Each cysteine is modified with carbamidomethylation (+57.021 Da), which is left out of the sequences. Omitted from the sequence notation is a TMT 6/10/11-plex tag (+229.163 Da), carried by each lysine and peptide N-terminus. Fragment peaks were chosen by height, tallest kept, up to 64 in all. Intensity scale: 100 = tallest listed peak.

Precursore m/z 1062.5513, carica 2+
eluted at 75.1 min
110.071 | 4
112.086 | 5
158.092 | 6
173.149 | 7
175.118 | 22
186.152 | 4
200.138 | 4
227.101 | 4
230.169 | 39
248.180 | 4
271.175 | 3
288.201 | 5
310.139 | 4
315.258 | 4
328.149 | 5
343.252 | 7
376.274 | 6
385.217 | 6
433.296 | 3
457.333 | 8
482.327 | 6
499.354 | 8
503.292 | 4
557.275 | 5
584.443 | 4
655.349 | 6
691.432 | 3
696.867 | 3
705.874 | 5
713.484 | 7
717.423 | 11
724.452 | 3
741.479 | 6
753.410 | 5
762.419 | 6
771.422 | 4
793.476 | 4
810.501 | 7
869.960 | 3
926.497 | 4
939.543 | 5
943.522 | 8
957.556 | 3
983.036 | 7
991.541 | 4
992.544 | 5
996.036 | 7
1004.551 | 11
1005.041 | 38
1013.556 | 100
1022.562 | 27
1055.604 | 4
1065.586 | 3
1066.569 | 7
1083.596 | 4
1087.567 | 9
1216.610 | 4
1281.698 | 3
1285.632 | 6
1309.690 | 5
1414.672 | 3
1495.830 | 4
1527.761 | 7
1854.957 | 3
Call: LRLES(+79.97)EGSPETLTNLR (confidence 95%)
Mods: phosphorylation on S5
Formula: C84[13C]4H152N24[15N]O33P
Theoretical neutral mass: 2123.0827 Da
Precursor error: +2.5 ppm
Matched intensity: 64%
Bonds covered: 10 of 15
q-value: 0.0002
Species: Homo sapiens
Precursor neutral mass: 2123.088 Da
Residues whose order the peaks leave open: L3-E4, G7-S8, P9-E10, T11-L12, T13-N14
Identified fragments:
110.071 | 4 <unknown>
112.086 | 5 <imm(R-NH3)>
158.092 | 6 <y1-NH3+>
173.149 | 7 <unknown>
175.118 | 22 <y1+>
186.152 | 4 <unknown>
200.138 | 4 <unknown>
227.101 | 4 <internal PE>
230.169 | 39 <intact tag>
248.180 | 4 <unknown>
271.175 | 3 <y2-NH3+>
288.201 | 5 <y2+>
310.139 | 4 <internal PET-H2O>
315.258 | 4 <a1+>
328.149 | 5 <internal PET>
343.252 | 7 <b1+>
376.274 | 6 <unknown>
385.217 | 6 <y3-NH3+>
433.296 | 3 <unknown>
457.333 | 8 <unknown>
482.327 | 6 <b2-NH3+>
499.354 | 8 <b2+>
503.292 | 4 <y4+>
557.275 | 5 <unknown>
584.443 | 4 <a3+>
655.349 | 6 <b10-H3PO4++>
691.432 | 3 <unknown>
696.867 | 3 <unknown>
705.874 | 5 <b11-H3PO4++>
713.484 | 7 <a4+>
717.423 | 11 <y6+>
724.452 | 3 <b4-NH3+>
741.479 | 6 <b4+>
753.410 | 5 <unknown>
762.419 | 6 <b12-H3PO4++>
771.422 | 4 <unknown>
793.476 | 4 <unknown>
810.501 | 7 <b5-H3PO4+>
869.960 | 3 <b14-H3PO4++>
926.497 | 4 <y8-NH3+>
939.543 | 5 <b6-H3PO4+>
943.522 | 8 <y8+>
957.556 | 3 <unknown>
983.036 | 7 <unknown>
991.541 | 4 <unknown>
992.544 | 5 <unknown>
996.036 | 7 <unknown>
1004.551 | 11 <unknown>
1005.041 | 38 <unknown>
1013.556 | 100 <p-H3PO4++>
1022.562 | 27 <unknown>
1055.604 | 4 <unknown>
1065.586 | 3 <unknown>
1066.569 | 7 <unknown>
1083.596 | 4 <b8-H3PO4+>
1087.567 | 9 <y10+>
1216.610 | 4 <y11+>
1281.698 | 3 <unknown>
1285.632 | 6 <y12-H3PO4+>
1309.690 | 5 <b10-H3PO4+>
1414.672 | 3 <y13-H3PO4+>
1495.830 | 4 <unknown>
1527.761 | 7 <y14-H3PO4+>
1854.957 | 3 <unknown>

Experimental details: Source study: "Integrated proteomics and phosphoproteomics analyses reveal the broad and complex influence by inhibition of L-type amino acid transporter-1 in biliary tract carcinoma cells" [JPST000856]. The sample originates from Homo sapiens. Sample details: strain: HuCCT1; material: biliary tract cancer cells; extract: IMAC phosphopeptide enrichment. Proteins were proteolysed with trypsin. The measurements were made on Q Exactive.